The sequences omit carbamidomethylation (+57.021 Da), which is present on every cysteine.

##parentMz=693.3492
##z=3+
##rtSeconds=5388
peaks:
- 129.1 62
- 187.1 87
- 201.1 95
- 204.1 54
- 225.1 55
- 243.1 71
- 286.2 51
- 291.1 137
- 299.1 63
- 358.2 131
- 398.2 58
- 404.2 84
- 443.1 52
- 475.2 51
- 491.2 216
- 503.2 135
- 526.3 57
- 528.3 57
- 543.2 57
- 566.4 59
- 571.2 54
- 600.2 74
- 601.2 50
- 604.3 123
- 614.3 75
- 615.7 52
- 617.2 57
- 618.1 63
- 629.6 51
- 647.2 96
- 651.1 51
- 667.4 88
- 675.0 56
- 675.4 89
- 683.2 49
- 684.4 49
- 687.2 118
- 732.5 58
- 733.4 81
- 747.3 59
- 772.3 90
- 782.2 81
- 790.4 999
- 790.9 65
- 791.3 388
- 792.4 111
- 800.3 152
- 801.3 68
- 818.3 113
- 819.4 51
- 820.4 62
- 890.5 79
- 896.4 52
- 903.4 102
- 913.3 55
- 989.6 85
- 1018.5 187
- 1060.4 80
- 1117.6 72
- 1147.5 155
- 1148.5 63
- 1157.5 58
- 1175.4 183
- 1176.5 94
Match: SGTAWDSILEDIGELSLSGK
Certainty: 99%
Modified residues: none
Chemical formula: C90H144N22O34
Precursor mass error: +2.0 ppm
Bonds covered: 13 of 19
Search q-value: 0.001
Measured neutral mass: 2077.026 Da
Residues the ladder does not order: S1-W5, S7-I8, G19-K20
Peak identities: 129.1: y(1)-H2O | 187.1: y(2)-NH3 | 204.1: y(2) | 291.1: y(3) | 299.1: b(4)-H2O | 404.2: y(4) | 475.2: a(5) | 491.2: y(5) | 503.2: b(5) | 600.2: b(6)-H2O | 604.3: y(6) | 618.1: b(6) | 687.2: b(7)-H2O or y(13)++ | 733.4: y(7) | 772.3: y(8)-H2O | 790.4: y(8) | 800.3: b(8)-H2O | 801.3: b(8)-H2O isotope | 818.3: b(8) | 819.4: b(8) isotope | 903.4: y(9) | 913.3: b(9)-H2O | 1018.5: y(10) | 1060.4: b(10) | 1147.5: y(11) | 1148.5: y(11) isotope | 1157.5: b(11)-H2O | 1175.4: b(11) | 1176.5: b(11) isotope

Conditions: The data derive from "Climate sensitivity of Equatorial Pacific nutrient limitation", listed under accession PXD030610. The sample: organism: marine plankton community; material: filtered near-surface seawater particles. Digestion of the proteins employed trypsin. Spectra were recorded on Orbitrap Fusion using HCD fragmentation. Fragment masses are of low resolution, good to about 0.5 m/z.